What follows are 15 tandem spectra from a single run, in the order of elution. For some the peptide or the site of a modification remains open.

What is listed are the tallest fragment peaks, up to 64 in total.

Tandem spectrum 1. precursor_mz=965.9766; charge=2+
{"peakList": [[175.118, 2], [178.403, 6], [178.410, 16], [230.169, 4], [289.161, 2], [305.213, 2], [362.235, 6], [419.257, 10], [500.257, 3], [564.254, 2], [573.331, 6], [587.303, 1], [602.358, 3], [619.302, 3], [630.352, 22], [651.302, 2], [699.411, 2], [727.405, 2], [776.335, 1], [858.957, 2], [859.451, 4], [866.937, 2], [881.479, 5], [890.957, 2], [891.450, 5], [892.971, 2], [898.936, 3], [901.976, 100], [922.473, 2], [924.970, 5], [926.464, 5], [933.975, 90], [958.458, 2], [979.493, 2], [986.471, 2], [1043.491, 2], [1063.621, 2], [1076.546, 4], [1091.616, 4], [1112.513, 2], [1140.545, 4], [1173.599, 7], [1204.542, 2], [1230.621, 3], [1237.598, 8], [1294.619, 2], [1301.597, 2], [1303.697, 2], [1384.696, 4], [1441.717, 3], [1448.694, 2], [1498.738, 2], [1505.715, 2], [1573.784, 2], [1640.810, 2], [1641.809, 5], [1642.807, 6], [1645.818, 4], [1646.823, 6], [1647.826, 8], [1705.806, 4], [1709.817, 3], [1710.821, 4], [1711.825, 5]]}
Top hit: [+304.2071]-GGPGGPPGPLM[+15.9949]EQM[+15.9949]GGR (confidence 0.99)
Explained intensity: 45% | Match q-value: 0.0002
Labelled peaks: y1 at 175.118 | y3 at 289.161 | y5 at 564.254 | y11 at 1204.542 | y12 at 1301.597 | y12 2+ at 651.302 | b1 at 362.235 | b2 at 419.257 | b4 at 573.331 | b5 at 630.352 | b6 at 727.405 | b8 at 881.479 | b10 at 1091.616 | y5-CH4SO at 500.257 | y7-CH4SO at 776.335 | y9-CH4SO at 986.471 | y10-CH4SO at 1043.491 | y11-CH4SO at 1140.545 | y12-CH4SO at 1237.598 | y12-CH4SO 2+ at 619.302 | y13-CH4SO at 1294.619 | y15-CH4SO at 1448.694 | y16-CH4SO at 1505.715 | b12-CH4SO at 1303.697 | a5 at 602.358 | a6 at 699.411 | a10 at 1063.621 | parent-CH4SO 2+ at 933.975 | cleaved tag at 305.213

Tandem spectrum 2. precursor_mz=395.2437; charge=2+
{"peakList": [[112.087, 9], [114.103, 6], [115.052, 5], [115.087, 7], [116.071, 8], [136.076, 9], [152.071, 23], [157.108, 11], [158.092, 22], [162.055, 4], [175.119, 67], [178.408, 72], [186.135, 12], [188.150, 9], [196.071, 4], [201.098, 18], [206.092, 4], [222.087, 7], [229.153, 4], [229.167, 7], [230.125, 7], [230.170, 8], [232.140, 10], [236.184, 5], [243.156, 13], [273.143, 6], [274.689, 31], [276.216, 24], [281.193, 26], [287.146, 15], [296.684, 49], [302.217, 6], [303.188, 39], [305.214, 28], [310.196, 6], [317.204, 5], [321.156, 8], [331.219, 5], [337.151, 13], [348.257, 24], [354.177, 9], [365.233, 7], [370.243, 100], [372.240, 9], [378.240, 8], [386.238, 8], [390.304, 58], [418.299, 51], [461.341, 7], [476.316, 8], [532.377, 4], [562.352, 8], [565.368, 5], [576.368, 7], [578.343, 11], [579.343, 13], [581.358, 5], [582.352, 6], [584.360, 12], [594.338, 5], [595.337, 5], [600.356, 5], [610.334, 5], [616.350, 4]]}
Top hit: unidentified

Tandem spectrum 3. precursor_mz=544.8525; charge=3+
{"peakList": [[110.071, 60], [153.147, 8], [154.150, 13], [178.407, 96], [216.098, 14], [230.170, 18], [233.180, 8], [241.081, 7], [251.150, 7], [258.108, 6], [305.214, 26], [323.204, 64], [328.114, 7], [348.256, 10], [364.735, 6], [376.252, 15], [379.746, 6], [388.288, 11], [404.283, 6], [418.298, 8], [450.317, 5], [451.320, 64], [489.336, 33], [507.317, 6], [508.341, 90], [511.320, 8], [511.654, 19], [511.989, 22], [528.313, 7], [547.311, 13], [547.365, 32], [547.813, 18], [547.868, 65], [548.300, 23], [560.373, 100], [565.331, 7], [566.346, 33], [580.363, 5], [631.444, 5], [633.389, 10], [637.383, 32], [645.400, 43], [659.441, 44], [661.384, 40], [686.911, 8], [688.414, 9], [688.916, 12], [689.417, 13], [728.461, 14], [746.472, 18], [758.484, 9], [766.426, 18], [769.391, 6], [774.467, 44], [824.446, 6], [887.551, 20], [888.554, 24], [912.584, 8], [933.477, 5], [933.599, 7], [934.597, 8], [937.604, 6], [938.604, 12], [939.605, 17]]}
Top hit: unidentified

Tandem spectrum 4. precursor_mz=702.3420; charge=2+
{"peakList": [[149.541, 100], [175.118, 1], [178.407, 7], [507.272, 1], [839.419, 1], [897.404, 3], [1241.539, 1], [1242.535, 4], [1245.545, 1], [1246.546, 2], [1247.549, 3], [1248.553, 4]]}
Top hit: [+304.2071]-SDAFNMQMR (confidence 0.90)
Explained intensity: 5% | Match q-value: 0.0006
Labelled peaks: y1 at 175.118 | y7 at 897.404 | b2 at 507.272 | b5 at 839.419

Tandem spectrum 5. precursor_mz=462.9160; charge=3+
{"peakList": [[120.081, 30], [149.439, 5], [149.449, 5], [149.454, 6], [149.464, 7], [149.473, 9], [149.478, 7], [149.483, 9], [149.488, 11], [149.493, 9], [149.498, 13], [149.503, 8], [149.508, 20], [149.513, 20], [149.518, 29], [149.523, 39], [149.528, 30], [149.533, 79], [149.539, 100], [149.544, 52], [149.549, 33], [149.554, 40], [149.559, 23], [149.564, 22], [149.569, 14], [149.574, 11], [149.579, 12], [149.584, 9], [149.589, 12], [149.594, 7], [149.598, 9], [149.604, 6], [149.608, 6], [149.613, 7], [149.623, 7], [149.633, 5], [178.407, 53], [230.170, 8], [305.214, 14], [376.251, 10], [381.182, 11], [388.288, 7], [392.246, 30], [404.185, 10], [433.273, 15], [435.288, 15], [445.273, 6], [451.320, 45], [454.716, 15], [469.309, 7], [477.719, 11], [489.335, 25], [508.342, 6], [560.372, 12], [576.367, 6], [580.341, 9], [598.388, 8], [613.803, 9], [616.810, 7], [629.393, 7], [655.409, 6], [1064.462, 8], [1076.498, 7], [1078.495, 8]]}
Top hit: no reliable match

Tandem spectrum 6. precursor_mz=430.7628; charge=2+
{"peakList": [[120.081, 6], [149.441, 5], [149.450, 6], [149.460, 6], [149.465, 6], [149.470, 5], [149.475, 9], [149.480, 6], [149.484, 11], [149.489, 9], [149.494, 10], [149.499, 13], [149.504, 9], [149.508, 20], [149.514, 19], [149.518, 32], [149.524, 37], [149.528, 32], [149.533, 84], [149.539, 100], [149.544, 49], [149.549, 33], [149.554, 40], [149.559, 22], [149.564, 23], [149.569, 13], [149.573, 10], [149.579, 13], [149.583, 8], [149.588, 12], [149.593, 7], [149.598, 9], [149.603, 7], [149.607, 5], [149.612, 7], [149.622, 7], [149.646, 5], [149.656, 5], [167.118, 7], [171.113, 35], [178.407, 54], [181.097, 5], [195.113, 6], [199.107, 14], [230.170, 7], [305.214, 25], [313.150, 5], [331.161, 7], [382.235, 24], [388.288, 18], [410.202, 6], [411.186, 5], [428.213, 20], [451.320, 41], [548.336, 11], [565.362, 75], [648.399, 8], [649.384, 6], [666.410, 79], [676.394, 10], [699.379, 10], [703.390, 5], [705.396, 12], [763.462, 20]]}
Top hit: none found

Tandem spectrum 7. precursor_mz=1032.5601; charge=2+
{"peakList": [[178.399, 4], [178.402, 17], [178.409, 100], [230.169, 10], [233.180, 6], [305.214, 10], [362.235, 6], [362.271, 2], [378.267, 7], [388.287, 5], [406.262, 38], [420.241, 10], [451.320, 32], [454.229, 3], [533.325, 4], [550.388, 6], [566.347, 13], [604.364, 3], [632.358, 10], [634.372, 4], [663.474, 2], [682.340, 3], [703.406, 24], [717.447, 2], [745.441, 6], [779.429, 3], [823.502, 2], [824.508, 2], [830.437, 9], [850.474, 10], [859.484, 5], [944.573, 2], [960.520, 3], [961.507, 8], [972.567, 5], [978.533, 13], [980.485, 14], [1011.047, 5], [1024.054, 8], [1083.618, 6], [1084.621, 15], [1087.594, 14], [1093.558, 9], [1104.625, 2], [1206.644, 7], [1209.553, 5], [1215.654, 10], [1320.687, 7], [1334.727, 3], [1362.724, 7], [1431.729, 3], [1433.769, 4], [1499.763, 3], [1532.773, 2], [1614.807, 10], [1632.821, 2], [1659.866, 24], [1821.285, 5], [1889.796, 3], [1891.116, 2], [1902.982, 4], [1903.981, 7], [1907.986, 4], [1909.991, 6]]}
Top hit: not identified
Seems to contain ions of: [+304.2071]-DITGSSDPYC[+57.0215]IVK[+304.2071] (2+), giving y1 at 451.320 | b2 at 533.325 | y2 at 550.388 | b3 at 634.372 | y3 at 663.474 | y4 at 823.502 | b7 at 980.485 | y6 at 1083.618

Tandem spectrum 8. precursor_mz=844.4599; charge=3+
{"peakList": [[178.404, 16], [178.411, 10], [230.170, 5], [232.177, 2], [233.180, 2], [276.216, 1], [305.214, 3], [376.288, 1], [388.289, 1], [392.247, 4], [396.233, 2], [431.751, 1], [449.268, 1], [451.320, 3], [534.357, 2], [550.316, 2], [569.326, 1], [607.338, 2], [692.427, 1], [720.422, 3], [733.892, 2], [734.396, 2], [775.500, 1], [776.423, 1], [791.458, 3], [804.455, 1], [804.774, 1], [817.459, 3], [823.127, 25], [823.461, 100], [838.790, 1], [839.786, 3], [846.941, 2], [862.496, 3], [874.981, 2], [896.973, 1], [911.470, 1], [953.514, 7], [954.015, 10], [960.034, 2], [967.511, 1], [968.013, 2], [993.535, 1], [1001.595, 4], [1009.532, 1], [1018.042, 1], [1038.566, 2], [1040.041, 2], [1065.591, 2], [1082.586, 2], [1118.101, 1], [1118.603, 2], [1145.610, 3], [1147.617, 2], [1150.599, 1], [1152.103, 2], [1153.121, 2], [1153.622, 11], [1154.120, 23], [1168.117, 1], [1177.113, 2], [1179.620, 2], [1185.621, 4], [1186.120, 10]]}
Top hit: [+304.2071]-SGTGIAAMSVMRPEQIM[+15.9949]K[+304.2071] (confidence 0.90)
Explained intensity: 25% | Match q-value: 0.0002
Labelled peaks: y1 at 451.320 | y6 at 1065.591 | b1 at 392.247 | b2 at 449.268 | b3 at 550.316 | b4 at 607.338 | b5 at 720.422 | b6 at 791.458 | b7 at 862.496 | b8 at 993.535 | b12 2+ at 733.892 | b14 2+ at 846.941 | b16 2+ at 967.511 | y2-CH4SO at 534.357 | y4-CH4SO at 775.500 | y6-CH4SO at 1001.595 | y14-H2O 2+ at 954.015 | a5 at 692.427 | parent-CH4SO 3+ at 823.127 | parent-NH3 3+ at 838.790 | cleaved tag at 305.214 | b12 2+ 13C at 734.396 | b16 2+ 13C at 968.013

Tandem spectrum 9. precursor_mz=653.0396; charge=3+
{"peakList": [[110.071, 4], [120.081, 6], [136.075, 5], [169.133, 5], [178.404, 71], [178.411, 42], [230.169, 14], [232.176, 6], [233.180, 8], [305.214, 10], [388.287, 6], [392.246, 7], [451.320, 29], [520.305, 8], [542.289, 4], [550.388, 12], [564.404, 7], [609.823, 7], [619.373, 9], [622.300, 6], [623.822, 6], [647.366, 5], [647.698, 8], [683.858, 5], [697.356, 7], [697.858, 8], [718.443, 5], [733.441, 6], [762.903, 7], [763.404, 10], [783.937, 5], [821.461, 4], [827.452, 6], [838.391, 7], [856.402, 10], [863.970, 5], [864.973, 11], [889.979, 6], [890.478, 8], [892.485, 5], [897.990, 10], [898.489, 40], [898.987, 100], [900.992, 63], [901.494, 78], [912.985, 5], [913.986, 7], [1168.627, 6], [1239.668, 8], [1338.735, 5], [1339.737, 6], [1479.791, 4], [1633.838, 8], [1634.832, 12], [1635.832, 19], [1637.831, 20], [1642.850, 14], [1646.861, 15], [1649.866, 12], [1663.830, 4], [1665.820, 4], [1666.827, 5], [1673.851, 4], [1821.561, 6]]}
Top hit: no reliable match

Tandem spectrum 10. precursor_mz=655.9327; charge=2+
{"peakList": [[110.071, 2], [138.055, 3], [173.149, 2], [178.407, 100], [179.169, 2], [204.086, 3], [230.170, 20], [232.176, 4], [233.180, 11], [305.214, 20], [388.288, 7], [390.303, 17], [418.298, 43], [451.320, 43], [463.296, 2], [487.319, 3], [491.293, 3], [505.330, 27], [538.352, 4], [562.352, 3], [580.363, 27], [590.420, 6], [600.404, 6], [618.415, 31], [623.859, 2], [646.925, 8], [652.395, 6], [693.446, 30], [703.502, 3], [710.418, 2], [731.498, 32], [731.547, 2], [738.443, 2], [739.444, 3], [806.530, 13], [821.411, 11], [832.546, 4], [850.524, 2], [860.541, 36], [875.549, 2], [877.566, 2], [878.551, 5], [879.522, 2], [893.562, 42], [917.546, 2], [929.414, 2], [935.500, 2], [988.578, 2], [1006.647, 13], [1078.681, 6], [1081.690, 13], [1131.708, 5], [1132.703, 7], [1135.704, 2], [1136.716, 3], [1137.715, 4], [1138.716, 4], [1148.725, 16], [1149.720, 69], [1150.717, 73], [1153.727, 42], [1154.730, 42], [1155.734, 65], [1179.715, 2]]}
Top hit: no peptide assigned

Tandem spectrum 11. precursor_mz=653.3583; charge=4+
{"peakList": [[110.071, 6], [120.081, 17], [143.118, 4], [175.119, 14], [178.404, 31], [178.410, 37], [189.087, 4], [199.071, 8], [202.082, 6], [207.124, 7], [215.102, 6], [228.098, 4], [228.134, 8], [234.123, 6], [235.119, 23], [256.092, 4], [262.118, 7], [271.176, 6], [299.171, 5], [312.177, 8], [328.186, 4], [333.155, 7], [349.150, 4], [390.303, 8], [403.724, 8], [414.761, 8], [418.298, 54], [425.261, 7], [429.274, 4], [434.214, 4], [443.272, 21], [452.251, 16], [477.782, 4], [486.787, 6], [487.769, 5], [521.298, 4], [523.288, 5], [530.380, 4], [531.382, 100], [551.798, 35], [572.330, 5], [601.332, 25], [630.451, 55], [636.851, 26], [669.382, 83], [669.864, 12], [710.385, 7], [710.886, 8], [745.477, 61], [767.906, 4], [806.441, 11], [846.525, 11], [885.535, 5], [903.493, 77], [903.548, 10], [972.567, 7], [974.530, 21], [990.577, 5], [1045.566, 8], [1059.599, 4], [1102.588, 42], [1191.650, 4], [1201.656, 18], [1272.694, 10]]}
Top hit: unknown

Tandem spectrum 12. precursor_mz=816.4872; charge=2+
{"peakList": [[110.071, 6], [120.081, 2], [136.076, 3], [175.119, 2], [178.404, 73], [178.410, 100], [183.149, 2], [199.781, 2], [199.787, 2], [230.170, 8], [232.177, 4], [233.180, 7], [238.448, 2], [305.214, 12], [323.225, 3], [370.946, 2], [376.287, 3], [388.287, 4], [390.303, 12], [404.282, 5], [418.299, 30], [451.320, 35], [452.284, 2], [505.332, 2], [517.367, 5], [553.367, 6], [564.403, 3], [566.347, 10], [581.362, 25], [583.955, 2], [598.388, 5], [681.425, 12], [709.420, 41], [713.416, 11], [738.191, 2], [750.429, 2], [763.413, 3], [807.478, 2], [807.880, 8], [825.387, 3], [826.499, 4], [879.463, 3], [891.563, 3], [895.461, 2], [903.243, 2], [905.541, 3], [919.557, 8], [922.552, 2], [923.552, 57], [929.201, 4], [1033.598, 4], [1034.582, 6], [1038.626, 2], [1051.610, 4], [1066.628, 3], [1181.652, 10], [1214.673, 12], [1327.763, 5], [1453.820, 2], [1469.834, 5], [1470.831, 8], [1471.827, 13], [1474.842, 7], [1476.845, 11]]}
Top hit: no confident match

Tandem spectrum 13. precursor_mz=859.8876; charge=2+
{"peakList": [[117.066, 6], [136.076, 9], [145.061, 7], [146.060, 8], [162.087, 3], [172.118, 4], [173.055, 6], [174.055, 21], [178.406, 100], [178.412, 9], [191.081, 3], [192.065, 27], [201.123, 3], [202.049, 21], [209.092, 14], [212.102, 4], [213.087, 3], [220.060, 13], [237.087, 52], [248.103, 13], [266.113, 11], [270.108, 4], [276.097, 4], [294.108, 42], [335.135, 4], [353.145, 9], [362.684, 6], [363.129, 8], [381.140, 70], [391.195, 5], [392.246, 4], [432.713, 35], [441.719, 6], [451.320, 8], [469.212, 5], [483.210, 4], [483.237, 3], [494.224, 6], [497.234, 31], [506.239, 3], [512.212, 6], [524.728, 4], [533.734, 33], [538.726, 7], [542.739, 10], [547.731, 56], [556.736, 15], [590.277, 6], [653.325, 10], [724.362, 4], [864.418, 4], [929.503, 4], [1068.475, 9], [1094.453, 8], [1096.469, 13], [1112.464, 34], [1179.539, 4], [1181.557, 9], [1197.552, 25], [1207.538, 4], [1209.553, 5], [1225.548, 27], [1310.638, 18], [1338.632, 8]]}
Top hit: unknown

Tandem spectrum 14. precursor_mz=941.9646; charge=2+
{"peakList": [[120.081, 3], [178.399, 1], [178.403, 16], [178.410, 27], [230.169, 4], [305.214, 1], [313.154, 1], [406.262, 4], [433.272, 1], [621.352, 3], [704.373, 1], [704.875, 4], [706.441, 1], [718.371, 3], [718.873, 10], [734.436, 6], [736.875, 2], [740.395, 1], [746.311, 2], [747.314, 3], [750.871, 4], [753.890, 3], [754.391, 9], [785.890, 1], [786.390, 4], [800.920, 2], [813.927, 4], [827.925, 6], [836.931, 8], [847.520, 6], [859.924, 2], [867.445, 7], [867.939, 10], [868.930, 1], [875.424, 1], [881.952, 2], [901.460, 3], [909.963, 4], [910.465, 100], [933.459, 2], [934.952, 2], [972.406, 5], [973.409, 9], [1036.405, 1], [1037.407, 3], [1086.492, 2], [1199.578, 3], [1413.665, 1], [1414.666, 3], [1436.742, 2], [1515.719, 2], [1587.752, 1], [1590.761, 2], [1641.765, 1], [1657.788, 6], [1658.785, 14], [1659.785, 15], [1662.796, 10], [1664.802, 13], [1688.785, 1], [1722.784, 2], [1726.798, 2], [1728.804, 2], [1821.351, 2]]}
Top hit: unidentified

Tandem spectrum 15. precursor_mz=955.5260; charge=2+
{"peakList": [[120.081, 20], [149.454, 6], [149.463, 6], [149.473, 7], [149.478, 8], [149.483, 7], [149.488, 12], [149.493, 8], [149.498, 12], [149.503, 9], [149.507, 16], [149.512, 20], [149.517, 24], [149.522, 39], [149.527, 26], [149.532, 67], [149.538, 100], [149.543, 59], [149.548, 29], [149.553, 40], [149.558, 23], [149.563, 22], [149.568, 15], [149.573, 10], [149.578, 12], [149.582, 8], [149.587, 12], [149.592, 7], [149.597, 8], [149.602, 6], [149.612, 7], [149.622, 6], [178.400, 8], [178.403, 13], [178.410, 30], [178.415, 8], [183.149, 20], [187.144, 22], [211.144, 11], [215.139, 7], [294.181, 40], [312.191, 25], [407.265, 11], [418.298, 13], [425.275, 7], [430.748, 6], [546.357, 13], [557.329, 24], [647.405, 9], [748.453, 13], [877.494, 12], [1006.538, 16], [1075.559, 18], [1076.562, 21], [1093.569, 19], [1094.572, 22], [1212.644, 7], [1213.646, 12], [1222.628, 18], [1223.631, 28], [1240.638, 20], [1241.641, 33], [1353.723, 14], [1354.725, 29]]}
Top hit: not identified

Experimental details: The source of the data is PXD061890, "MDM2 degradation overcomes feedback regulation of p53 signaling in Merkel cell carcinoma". Sample origin: Homo sapiens. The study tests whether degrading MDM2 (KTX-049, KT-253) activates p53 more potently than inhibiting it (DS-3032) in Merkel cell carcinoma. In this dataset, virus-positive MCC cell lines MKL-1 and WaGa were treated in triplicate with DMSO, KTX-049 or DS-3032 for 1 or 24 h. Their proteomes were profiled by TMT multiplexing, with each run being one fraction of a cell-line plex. The protein sample was treated with trypsin for digestion. Instrument = Orbitrap Fusion Lumos; fragmentation = HCD.